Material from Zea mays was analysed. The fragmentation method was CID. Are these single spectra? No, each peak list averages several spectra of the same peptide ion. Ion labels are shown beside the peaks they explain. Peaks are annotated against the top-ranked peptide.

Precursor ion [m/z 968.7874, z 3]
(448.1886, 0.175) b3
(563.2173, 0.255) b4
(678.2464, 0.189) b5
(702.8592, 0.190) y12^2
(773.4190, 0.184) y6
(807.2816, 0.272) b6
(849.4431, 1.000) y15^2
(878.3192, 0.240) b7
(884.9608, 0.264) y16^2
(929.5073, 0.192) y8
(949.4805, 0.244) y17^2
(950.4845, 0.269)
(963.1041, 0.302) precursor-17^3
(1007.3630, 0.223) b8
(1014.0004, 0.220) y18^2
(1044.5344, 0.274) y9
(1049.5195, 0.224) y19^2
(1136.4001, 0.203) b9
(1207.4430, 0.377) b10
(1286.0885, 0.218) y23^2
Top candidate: FWNDDEAEEAPPVFNVDGVNYIHVK
Posterior probability: 0.99
PTMs: none
Elemental formula: C133H186N32O42
Calculated mass: 2903.3402 Da
Backbone bonds with an ion: 13 of 24
Order not fixed by the main ion series: F1-W2, P11-V13, F14-V16, G18-V19, N20-K25